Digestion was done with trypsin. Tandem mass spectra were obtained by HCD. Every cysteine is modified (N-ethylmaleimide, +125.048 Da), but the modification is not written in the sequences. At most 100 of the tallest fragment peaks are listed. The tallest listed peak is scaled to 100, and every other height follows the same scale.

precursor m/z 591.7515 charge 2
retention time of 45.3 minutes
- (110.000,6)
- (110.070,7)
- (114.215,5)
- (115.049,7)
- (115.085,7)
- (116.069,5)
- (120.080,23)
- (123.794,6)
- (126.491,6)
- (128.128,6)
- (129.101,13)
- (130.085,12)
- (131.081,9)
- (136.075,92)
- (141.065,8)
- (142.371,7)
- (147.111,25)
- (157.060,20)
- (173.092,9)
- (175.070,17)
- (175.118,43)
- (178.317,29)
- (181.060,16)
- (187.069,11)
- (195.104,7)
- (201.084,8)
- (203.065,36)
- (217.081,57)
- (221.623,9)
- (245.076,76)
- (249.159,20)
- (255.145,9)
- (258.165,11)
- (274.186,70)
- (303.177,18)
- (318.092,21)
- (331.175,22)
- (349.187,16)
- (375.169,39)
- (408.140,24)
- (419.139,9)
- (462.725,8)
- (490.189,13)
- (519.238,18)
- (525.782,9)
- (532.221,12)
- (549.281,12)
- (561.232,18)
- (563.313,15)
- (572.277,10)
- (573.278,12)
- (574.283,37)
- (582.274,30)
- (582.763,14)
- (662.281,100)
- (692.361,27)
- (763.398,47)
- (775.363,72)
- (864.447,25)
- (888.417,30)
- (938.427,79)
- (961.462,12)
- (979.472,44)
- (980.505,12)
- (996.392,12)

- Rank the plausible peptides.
  DEYITADCK [near certain, 99%]

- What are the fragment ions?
  662.28 y5
136.08 immonium Y
938.43 y7
245.08 b2
775.36 y6
217.08 a2
375.17 y2
147.11 y1
408.14 b3
561.23 y4
129.10 y1-H2O
130.09 y1-NH3
187.07 AD internal
173.09 TA internal